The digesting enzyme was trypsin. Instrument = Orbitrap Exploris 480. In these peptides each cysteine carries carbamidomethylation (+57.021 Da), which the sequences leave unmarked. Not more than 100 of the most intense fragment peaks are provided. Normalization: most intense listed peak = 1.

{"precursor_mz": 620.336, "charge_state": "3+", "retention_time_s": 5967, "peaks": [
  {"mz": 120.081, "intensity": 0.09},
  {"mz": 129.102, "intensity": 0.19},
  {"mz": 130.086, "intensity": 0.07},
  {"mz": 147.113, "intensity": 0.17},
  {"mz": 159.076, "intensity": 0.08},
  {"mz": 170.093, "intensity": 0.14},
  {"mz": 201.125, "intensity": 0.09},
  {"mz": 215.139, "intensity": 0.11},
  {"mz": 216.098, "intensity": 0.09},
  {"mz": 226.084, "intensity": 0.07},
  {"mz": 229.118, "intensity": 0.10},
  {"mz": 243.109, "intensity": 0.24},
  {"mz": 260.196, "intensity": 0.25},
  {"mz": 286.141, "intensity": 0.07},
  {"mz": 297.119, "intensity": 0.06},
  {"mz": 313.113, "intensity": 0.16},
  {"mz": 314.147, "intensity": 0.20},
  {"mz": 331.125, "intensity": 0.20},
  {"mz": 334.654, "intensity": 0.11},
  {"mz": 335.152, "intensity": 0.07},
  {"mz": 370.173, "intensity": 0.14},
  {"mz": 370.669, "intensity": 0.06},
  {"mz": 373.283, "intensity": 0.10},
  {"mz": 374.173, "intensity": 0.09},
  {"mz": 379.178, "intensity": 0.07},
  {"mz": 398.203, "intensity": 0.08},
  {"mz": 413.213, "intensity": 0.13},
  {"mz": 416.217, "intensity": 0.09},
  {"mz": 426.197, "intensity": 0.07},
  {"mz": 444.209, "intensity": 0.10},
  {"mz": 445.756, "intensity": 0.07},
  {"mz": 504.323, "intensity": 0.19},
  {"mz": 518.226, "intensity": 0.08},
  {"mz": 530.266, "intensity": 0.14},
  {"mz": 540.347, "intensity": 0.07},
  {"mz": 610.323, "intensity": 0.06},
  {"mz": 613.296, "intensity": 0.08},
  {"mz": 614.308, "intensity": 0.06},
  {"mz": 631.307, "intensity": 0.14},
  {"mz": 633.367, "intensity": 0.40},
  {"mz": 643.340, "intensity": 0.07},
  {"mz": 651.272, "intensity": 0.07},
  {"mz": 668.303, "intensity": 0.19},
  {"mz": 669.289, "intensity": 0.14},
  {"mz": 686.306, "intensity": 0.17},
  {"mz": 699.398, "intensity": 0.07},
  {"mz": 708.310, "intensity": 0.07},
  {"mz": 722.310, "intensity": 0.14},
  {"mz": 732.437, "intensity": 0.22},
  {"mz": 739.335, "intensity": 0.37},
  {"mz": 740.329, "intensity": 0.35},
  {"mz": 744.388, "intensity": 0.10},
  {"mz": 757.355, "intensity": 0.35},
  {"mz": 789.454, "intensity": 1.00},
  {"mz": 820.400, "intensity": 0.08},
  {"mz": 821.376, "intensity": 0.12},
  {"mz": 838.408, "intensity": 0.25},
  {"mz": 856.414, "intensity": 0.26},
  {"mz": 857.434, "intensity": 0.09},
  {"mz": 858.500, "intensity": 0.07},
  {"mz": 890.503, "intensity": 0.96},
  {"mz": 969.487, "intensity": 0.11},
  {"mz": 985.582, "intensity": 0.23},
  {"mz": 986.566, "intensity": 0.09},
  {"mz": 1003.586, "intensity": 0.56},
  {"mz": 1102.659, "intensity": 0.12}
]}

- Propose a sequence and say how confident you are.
  1. GGTDINQAVLTGVEMLLK: very strong, 99%

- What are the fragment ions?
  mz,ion
129.102,y1-H2O
130.086,y1-NH3
147.113,y1
159.076,int. GT
201.125,int. DI-CO
215.139,int. LT
216.098,b3
229.118,int. DI
243.109,int. NQ
260.196,y2
286.141,int. GVE
313.113,b4-H2O
314.147,int. NQA
331.125,b4
373.283,y3
374.173,int. EML
413.213,int. NQAV
416.217,a5
426.197,b5-H2O
444.209,b5
445.756,y8 2+
504.323,y4
633.367,y5
668.303,b7-H2O
669.289,b7-NH3
686.306,b7
699.398,y13-H2O 2+
732.437,y6
739.335,b8-H2O
740.329,b8-NH3
757.355,b8
789.454,y7
838.408,b9-H2O
856.414,b9
890.503,y8
969.487,b10
985.582,y9-H2O
986.566,y9-NH3
1003.586,y9
1102.659,y10

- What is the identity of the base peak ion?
  The signal at m/z 789.454 corresponds to y7, namely the last 7 residues (GVEMLLK), charge 1+.

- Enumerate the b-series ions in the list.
  b3, b4, b5, b7, b8, b9 and b10.

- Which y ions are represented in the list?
  y1, y2, y3, y4, y5, y6, y7, y8, y9 and y10.